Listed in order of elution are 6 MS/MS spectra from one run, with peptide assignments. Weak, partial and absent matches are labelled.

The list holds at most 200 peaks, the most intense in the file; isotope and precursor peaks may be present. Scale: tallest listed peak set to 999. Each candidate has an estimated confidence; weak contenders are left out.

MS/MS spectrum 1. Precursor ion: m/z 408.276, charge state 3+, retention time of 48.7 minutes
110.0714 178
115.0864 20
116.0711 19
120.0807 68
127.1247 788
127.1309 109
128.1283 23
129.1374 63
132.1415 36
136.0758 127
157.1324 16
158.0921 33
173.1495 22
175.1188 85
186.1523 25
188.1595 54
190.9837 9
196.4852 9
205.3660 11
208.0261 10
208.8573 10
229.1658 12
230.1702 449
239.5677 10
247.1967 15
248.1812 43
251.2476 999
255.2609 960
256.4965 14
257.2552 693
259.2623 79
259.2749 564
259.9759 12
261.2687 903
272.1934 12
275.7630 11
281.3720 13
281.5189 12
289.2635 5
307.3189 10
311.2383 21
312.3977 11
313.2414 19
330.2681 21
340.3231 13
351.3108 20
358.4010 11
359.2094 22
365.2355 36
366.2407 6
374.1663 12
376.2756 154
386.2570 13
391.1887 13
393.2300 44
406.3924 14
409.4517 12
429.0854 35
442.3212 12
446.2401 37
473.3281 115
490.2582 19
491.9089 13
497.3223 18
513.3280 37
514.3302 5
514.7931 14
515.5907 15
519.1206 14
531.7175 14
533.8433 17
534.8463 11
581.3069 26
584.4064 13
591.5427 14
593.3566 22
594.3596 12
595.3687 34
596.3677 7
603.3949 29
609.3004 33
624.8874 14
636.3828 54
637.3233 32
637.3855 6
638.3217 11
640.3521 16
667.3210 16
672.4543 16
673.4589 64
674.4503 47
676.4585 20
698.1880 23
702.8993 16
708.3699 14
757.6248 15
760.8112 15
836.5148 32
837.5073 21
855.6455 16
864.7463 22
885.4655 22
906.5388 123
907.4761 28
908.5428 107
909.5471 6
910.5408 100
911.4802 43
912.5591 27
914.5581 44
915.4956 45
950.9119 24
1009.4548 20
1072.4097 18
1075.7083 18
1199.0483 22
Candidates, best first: no peptide assigned

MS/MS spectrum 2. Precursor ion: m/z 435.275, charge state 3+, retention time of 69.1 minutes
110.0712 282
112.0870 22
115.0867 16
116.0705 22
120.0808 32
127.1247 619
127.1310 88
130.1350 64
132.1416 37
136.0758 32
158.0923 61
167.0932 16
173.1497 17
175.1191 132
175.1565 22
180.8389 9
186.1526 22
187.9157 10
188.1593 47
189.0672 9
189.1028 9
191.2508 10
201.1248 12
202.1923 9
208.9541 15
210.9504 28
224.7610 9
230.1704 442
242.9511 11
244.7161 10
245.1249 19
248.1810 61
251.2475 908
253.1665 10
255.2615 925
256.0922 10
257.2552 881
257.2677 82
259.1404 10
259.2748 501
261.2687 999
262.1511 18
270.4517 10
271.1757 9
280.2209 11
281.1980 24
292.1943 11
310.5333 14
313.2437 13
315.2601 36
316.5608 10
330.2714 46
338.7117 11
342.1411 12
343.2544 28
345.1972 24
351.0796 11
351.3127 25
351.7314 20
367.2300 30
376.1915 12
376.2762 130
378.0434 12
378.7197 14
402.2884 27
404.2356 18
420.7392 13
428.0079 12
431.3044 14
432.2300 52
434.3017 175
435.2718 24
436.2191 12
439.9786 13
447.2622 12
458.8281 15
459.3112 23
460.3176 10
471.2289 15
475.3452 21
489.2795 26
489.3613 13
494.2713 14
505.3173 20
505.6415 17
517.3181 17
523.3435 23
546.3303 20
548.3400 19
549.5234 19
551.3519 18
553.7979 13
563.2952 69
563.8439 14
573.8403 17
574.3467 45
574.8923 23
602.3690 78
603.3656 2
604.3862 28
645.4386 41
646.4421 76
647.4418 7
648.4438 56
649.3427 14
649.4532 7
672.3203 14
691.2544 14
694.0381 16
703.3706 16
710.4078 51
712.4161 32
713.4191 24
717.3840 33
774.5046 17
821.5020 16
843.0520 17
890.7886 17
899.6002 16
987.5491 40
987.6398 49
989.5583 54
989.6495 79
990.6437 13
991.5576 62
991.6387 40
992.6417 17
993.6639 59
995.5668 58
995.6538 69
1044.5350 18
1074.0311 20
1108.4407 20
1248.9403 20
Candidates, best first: {"[TMT6plex]-K[TMT6plex]DILNSR": "fairly confident, 90%"}
Labelled peaks: 127.1247 is reporter ion, 230.1704 is intact tag, 175.1191 is y1, 127.1310 is reporter ion, 602.3690 is y5, 130.1350 is reporter ion, 158.0923 is y1-17, 717.3840 is y6, 489.2795 is y4, 435.2718 is parent^3, 112.0870 is imm R-17, 351.7314 is b2^2, 245.1249 is y2-17, 262.1511 is y2, 376.1915 is y3

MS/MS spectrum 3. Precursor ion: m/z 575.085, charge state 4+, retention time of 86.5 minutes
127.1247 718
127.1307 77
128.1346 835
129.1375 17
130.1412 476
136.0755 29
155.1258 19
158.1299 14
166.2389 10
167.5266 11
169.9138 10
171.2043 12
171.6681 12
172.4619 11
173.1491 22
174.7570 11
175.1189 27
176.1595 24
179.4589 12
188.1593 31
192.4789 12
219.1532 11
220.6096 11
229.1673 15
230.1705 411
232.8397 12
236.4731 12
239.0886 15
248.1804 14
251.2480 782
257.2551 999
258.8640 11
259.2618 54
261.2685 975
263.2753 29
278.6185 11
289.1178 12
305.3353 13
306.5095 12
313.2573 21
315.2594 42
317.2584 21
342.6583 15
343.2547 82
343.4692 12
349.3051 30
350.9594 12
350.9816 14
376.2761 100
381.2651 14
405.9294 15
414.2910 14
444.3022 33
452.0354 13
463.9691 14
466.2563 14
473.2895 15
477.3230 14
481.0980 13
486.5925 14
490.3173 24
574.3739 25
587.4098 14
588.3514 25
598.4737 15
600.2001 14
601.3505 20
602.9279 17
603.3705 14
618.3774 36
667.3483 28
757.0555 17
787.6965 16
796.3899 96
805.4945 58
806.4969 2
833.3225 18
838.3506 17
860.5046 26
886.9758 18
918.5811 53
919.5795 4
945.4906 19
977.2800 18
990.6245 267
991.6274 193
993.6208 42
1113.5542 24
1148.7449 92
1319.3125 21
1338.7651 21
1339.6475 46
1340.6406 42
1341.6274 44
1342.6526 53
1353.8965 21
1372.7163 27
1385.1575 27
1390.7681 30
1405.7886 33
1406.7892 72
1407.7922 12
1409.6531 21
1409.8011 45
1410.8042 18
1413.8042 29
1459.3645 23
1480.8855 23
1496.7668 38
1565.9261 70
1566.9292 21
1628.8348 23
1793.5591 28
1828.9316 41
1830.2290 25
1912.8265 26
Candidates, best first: {"[TMT6plex]-LTK[TMT6plex]PMK[TMT6plex]DEC[Carbamidomethyl]MK[TMT6plex]": "leaning, 80%", "something else": "doubtful, 20%"}
Labelled peaks: 128.1346 is reporter ion, 127.1247 is reporter ion, 130.1412 is reporter ion, 230.1705 is intact tag, 376.2761 is y1, 796.3899 is y4, 343.2547 is b1, 127.1307 is reporter ion, 315.2594 is a1, 1496.7668 is y8, 444.3022 is b2, 667.3483 is y3, 129.1375 is reporter ion

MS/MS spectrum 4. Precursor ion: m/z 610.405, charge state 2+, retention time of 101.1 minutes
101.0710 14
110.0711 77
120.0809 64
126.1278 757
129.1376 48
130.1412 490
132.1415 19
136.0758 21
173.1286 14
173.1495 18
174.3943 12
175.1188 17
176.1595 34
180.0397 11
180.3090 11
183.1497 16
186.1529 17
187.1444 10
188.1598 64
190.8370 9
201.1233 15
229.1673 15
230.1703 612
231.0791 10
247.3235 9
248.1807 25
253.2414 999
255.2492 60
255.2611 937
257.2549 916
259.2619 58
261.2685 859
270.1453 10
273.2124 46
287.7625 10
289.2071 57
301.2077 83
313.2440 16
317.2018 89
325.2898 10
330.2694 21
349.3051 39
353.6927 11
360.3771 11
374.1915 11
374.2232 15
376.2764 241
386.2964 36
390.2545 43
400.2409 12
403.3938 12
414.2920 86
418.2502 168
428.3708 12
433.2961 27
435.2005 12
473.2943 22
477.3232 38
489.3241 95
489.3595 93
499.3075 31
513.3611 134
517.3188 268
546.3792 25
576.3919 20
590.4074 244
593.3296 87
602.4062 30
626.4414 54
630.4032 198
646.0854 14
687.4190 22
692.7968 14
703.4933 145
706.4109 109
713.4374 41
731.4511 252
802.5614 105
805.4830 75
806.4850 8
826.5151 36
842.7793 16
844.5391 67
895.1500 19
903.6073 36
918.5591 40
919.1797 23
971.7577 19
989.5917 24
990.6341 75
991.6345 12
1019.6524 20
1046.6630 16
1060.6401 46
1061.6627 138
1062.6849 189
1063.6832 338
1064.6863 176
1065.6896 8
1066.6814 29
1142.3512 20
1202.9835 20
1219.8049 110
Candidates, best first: {"[TMT6plex]-STVITIK[TMT6plex]": "fairly confident, 95%"}
Labelled peaks: 126.1278 is reporter ion, 230.1703 is intact tag, 130.1412 is reporter ion, 517.3188 is b3, 731.4511 is b5, 590.4074 is y3, 376.2764 is y1, 630.4032 is b4, 418.2502 is b2, 703.4933 is y4, 1219.8049 is parent, 802.5614 is y5, 489.3241 is a3, 489.3595 is y2, 317.2018 is b1, 844.5391 is b6, 289.2071 is a1, 129.1376 is reporter ion, 390.2545 is a2, 713.4374 is b5-18, 903.6073 is y6, 499.3075 is b3-18, 602.4062 is a4, 400.2409 is b2-18
Apparently also in the isolation window: [TMT6plex]-AIVIC[Carbamidomethyl]GK[TMT6plex], 2+, precursor 609.89. Ions: 414.2920 is b2, 433.2961 is y2, 513.3611 is b3, 593.3296 is y3, 626.4414 is b4, 706.4109 is y4, 805.4830 is y5, 918.5591 is y6

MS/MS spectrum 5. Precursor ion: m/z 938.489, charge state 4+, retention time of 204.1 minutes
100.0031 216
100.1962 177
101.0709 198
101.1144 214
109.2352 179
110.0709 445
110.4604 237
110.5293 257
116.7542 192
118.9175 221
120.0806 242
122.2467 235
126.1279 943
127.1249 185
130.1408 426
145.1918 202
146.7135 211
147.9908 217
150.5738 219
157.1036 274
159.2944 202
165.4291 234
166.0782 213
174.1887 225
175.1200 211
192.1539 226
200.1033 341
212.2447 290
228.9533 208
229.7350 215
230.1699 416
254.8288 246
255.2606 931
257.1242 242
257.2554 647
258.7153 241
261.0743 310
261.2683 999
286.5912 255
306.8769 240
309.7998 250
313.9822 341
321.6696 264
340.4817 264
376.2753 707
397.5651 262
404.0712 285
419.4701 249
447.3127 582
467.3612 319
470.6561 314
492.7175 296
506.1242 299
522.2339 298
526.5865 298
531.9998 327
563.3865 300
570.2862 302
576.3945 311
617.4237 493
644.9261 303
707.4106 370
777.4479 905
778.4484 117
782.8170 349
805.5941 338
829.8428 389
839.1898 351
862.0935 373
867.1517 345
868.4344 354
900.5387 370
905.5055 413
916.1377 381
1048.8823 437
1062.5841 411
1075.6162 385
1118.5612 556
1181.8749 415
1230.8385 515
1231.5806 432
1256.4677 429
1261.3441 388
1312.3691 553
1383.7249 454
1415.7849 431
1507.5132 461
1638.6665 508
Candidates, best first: {"[TMT6plex]-GYGFVDFESHQAAEVAVQALQAQGIQAQMAK[TMT6plex]": "fairly confident, 90%"}
Labelled peaks: 126.1279 is reporter ion, 777.4479 is y5, 376.2753 is y1, 447.3127 is y2, 110.0709 is imm H, 1231.5806 is b9, 130.1408 is reporter ion, 230.1699 is intact tag, 905.5055 is y6, 1075.6162 is y8, 868.4344 is b6, 120.0806 is imm F, 101.0709 is imm Q, 127.1249 is reporter ion, 778.4484 is y5 iso1

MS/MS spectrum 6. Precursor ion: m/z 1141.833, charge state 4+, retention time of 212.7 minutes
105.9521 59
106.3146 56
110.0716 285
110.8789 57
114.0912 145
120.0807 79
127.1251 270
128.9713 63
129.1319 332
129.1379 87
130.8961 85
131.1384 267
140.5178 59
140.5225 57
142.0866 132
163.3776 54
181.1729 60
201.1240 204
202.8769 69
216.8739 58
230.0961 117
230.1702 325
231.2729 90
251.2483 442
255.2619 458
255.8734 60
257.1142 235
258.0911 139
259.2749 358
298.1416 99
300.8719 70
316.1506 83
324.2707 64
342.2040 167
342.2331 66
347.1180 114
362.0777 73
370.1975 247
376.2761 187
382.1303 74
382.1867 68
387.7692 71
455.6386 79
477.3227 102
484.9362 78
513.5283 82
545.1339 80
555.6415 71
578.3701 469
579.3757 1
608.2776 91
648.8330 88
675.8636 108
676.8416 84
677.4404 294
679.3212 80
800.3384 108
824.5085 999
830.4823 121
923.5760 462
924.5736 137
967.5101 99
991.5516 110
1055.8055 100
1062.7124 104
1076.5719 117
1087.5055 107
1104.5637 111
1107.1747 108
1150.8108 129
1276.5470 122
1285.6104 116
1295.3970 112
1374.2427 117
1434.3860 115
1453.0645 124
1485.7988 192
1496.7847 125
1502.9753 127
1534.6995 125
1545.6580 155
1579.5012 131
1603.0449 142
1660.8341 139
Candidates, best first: {"[Acetyl]-VDISPC[Carbamidomethyl]WLNEHNALVDFGATANAPSK[TMT6plex]DFYHVFVTTK[TMT6plex]": "fairly confident, 90%"}
Labelled peaks: 824.5085 is y5, 578.3701 is y3, 923.5760 is y6, 129.1319 is reporter ion, 230.1702 is intact tag, 677.4404 is y4, 110.0716 is imm H, 127.1251 is reporter ion, 131.1384 is reporter ion, 370.1975 is b3, 257.1142 is b2, 1485.7988 is y10, 376.2761 is y1, 342.2040 is a3, 114.0912 is a1, 924.5736 is y6 iso1, 142.0866 is b1, 800.3384 is internal PC[Carbamidomethyl]WLNE, 477.3227 is y2, 298.1416 is internal DIS-18, 967.5101 is internal PSK[TMT6plex]DFY, 129.1379 is reporter ion, 316.1506 is internal DIS, 120.0807 is imm F, 579.3757 is y3 iso1

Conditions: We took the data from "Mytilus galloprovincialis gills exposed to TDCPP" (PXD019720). Organism(s): Mytilus galloprovincialis. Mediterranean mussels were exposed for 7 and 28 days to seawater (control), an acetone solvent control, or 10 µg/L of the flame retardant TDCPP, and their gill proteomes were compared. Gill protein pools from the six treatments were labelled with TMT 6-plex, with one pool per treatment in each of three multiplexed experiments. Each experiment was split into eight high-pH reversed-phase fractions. Experimental condition: run type: fraction series; material: gills; mixed conditions: control, solvent control (acetone) and TDCPP 10 µg/L at 7 and 28 days; extract: high pH reversed-phase peptide fraction; fraction: fraction 7. Protease: trypsin. Spectra from LTQ Orbitrap Elite.